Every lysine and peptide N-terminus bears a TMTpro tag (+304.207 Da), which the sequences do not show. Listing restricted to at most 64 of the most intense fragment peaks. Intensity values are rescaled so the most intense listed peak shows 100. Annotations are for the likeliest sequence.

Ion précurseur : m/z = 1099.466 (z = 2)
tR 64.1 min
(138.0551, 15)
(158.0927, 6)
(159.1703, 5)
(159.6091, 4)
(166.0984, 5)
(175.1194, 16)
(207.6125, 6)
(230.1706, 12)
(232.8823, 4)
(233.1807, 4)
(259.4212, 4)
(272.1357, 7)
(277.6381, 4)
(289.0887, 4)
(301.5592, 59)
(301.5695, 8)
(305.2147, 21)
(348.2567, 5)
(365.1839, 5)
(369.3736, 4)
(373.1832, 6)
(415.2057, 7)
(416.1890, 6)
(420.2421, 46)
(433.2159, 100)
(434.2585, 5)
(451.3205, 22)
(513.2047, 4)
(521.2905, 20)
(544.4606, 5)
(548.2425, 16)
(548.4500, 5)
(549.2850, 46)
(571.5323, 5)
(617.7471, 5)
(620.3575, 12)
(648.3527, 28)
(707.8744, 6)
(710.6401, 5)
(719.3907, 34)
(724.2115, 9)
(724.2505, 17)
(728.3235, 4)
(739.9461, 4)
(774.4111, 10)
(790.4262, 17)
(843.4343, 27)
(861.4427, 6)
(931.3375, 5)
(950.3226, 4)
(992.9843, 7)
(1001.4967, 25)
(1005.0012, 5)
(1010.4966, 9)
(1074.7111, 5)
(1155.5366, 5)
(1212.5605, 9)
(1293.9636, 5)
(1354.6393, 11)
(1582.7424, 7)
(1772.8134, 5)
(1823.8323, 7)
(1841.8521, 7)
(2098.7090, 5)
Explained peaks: 175.12 -> y1 +R, 433.22 -> y5, 548.24 -> y6 +D, 774.41 -> y8 +LL, 420.24 -> b1 +D, 549.29 -> b2 +E, 648.35 -> b3 +V, 719.39 -> b4 +A, 790.43 -> b5 +A, 158.09 -> y1-17, 272.14 -> y3-17, 415.21 -> y5-18, 416.19 -> y5-17, 843.43 -> y9-98, 521.29 -> a2, 620.36 -> a3, 305.21 -> tag ion
Hits:
* DEVAAGS(ph)QDS(ph)LLDSGGGR (highly likely, 90%)
Modifications: phosphorylation on S7 and phosphorylation on S10
Share of listed intensity explained: 52%
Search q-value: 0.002
Protein: Uncharacterized membrane protein C3orf80 homolog (E9Q0B3)
Species: Mus musculus
Order not shown by the fragments: G6-S10, S14-G17

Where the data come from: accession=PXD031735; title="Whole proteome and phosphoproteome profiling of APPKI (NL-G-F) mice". The specimen is from Mus musculus. Sample details: material: brain. Protein cleavage by trypsin. Acquisition details: instrument Q Exactive HF, fragmentation HCD.